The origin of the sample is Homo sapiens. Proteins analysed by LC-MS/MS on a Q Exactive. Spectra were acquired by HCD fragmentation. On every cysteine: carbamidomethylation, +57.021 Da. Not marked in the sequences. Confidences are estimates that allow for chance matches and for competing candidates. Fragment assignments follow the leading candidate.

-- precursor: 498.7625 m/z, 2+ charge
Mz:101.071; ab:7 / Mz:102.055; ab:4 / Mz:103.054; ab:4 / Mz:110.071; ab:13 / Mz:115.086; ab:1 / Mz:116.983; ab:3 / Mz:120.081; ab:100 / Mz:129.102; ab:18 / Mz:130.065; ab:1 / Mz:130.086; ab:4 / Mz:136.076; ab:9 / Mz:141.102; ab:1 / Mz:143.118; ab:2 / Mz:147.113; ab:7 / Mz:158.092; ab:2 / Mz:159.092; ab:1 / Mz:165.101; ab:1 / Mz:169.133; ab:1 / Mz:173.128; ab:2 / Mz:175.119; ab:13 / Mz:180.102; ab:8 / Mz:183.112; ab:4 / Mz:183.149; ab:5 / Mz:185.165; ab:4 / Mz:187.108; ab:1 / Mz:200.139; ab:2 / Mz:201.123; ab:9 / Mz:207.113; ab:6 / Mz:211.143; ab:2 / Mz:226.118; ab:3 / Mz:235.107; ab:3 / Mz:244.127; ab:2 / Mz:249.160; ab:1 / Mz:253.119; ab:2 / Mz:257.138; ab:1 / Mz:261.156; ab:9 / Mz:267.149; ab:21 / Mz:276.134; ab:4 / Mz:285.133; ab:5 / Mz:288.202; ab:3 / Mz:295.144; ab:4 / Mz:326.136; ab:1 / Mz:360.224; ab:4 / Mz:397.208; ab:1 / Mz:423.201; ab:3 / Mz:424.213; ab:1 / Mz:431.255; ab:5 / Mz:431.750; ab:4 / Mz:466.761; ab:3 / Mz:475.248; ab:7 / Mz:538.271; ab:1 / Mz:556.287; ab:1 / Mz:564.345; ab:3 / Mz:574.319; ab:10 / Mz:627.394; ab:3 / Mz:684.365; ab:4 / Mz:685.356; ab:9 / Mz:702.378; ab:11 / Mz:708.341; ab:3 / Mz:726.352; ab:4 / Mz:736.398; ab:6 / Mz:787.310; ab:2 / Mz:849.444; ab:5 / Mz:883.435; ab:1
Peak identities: y1 (147.11) | y2 (261.16) | y3 (360.22) | y4 (475.25) | y5 (574.32) | y6 (702.38) | y7 (849.44) | b2 (295.14) | b3 (423.20) | y1-H2O (129.10) | y1-NH3 (130.09) | y2-NH3 (244.13) | y6-H2O (684.37) | y6-NH3 (685.36) | a2 (267.15) | int(FQ) (276.13) | Q immonium (101.07) | F immonium (120.08)
Peptide candidates: {"FFQVDVNK": "99%"}
PTMs: none; Molecular formula: C47H69N11O13; Calculated mass: 995.5076 Da; Intensity explained: 59%; Order taken from the database: none